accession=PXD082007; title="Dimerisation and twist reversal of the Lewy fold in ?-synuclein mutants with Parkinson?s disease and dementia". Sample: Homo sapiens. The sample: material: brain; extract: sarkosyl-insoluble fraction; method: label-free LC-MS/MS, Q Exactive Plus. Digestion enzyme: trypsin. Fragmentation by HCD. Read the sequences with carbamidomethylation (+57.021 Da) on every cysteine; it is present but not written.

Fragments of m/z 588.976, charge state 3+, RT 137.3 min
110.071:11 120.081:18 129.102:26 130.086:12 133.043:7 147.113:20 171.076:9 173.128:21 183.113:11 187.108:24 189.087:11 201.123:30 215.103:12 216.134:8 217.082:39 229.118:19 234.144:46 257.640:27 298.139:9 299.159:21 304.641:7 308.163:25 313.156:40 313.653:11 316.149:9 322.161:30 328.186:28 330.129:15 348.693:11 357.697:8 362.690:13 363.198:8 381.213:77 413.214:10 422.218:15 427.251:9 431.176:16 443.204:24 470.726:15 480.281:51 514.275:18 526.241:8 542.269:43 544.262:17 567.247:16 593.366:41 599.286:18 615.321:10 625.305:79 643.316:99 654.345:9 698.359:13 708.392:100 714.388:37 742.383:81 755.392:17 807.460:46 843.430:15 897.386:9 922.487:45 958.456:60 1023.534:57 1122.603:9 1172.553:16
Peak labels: 147.113: y1 +K, 234.144: y2 +S, 381.213: y3 +F, 480.281: y4 +V, 593.366: y5 +I, 708.392: y6 +D, 807.460: y7 +V, 922.487: y8 +D, 1023.534: y9 +T, 1122.603: y10 +V, 443.204: b4, 542.269: b5 +V, 643.316: b6 +T, 322.161: b6 2+, 742.383: b7 +V, 843.430: b8 +T, 422.218: b8 2+, 958.456: b9 +D, 1172.553: b11 +VD, 129.102: y1-H2O, 130.086: y1-NH3, 216.134: y2-H2O, 363.198: y3-H2O, 625.305: b6-H2O, 313.156: b6-H2O 2+, 362.690: b7-H2O 2+, 413.214: b8-H2O 2+, 470.726: b9-H2O 2+, 514.275: a5, 615.321: a6, 714.388: a7, 173.128: int VT-CO, 183.113: int VT-H2O, 187.108: int DV-CO, 189.087: int TD-CO, 201.123: int VT, 215.103: int DV, 217.082: int TD, 229.118: int DI, 298.139: int VTD-H2O, 316.149: int VTD, 328.186: int VDI, 330.129: int DVD, 427.251: int VDIV, 431.176: int TDVD, 120.081: F immonium
Rank 1: DGRNVTVTDVDIVFSK (confidence 99%)
PTMs: none | Explained intensity: 85% | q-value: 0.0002 | Source protein: Tubulin polymerization-promoting protein (TPPP, O94811) | Position in protein: 87-102 | Taxon: Homo sapiens | Observed mass: 1763.906 Da